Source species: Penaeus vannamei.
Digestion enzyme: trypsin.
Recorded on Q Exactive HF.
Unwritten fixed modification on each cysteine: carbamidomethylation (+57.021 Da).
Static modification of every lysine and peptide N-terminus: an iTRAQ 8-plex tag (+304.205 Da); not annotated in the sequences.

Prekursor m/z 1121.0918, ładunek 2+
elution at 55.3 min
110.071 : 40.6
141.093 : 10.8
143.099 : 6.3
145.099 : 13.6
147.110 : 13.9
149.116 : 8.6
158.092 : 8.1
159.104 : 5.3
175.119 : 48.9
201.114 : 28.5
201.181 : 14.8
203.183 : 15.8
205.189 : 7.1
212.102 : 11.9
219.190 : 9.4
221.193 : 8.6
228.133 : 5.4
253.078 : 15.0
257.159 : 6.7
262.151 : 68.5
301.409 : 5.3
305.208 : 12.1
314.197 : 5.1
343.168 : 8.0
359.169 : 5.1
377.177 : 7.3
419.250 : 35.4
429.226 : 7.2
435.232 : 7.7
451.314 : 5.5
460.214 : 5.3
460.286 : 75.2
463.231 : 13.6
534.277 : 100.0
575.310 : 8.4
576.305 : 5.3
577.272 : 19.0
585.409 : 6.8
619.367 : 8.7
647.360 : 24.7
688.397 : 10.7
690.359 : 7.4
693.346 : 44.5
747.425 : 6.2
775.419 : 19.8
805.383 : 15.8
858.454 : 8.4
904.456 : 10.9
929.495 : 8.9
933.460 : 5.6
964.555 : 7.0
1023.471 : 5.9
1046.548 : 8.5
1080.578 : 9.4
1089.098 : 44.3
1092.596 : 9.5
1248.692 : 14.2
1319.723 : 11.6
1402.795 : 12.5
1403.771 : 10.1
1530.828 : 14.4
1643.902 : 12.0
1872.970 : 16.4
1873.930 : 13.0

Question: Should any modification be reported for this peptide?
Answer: Yes: oxidation on M5.

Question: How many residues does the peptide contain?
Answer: 17 residues.

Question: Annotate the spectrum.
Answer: 175.119 = y_1 +R | 460.286 = y_4 +SVV | 575.310 = y_5 +D | 688.397 = y_6 +L | 964.555 = y_8 +YI | 1092.596 = y_9 +Q | 1248.692 = y_11 +GV | 1319.723 = y_12 +A | 419.250 = b_1 +N | 534.277 = b_2 +D | 647.360 = b_3 +I | 775.419 = b_4 +Q | 158.092 = y_1-17 | 257.159 = y_2-17 | 1643.902 = y_15-64 | 858.454 = b_5-64 | 904.456 = b_5-18 | 929.495 = b_6-64 | 619.367 = a_3 | 747.425 = a_4 | 228.133 = int. AGV | 305.208 = whole tag

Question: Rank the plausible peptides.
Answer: NDIQM[+15.9949]AGVQYILDSVVR
Certainty: 99%

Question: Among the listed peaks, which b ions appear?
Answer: b1, b2, b3 and b4.

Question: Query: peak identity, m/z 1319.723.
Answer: What appears at m/z 1319.723 is y_12, namely the last 12 residues (AGVQYILDSVVR), charge 1+.

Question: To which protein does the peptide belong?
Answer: Alpha-mannosidase (C7M84_021358, A0A3R7QZR3), residues 94 to 110.

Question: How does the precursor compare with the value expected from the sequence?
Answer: -3.9 ppm, based on a calculated m/z of 1121.0962.